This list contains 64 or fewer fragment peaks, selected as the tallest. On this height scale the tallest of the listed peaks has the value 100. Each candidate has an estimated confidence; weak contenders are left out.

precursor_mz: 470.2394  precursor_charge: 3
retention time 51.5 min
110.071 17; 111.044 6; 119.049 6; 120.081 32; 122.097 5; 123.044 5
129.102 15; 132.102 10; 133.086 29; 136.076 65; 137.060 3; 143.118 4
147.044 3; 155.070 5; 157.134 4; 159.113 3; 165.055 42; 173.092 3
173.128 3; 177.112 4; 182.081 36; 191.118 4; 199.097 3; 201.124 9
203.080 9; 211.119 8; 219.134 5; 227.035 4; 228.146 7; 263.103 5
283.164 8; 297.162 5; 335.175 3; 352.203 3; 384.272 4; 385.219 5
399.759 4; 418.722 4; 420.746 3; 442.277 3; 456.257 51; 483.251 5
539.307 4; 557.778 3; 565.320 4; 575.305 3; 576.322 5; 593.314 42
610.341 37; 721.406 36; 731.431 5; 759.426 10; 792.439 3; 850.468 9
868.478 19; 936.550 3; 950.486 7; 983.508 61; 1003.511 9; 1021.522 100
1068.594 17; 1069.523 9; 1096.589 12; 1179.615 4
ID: ARLDHKFDLMY
How sure: high
Formula: C64H97N17O17S; Monoisotopic mass: 1407.6969 Da; Mass error: -0.4 ppm; Cleavages seen: 8 of 10; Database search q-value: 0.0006; Measured neutral mass: 1407.696 Da
Annotation:
m/z 136.08: immonium Y
m/z 983.51: b8
m/z 456.26: b4
m/z 593.31: b5
m/z 721.41: b6
m/z 182.08: y1
m/z 120.08: immonium F
m/z 868.48: b7
m/z 1068.59: a9
m/z 110.07: immonium H
m/z 1096.59: b9
m/z 850.47: b7-H2O
m/z 211.12: b2-NH3
m/z 228.15: b2
m/z 263.10: int. FD
m/z 385.22: int. RLD
m/z 483.25: b8-H2O(2+)
m/z 297.16: b5(2+)
m/z 565.32: a5
m/z 575.31: b5-H2O
m/z 352.20: b6-H2O(2+)

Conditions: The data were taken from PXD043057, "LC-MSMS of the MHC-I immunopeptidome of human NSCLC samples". The origin of the sample is Homo sapiens. Conditions of this sample: material: lung tumor tissue; clinical group: non-small cell lung carcinoma; extract: MHC class I immunoprecipitation (W6/32), eluted peptides. Enzyme field: none; sample not digested. Acquired on orbitrap.